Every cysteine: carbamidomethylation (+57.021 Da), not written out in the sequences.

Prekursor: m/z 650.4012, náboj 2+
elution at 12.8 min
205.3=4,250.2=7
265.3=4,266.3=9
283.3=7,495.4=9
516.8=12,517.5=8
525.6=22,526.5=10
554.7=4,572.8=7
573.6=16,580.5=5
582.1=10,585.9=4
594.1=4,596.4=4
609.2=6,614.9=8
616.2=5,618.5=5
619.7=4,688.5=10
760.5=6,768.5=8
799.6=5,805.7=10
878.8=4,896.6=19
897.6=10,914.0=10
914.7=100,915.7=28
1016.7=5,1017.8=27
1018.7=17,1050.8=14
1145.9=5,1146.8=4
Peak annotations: b2 (250.2), y2-H2O (265.3), y2-NH3 (266.3), y2 (283.3), y4 (495.4), b10²⁺ (573.6), y10²⁺ (594.1), y6 (688.5), y7-H2O (799.6), b7 (805.7), y8-H2O (896.6), y8 (914.7), y8+i (915.7), b9 (1017.8), b9+i (1018.7), y9 (1050.8), b10 (1145.9), b10+i (1146.8)
Potential peptides:
1. IK(+8.01)K(+8.01)PEGK(+8.01)PDQK(+8.01), 99%
Modified residues: a heavy SILAC label on K2, a heavy SILAC label on K3, a heavy SILAC label on K7 and a heavy SILAC label on K11; Molecular formula: C32[13C]24H98N8[15N]8O17; Theoretical neutral mass: 1298.7864 Da; Cleavages seen: 7 of 10; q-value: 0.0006

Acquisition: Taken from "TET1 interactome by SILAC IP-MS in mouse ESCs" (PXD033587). The sample was obtained from Mus musculus. Recorded for this sample: material: embryonic stem cells; silac mix: empty vector IP (light) vs Tet1 FLAG IP (heavy). The proteins were cleaved with trypsin. These are CID spectra acquired on LTQ Orbitrap Velos. Fragment m/z values are accurate only to about 0.5.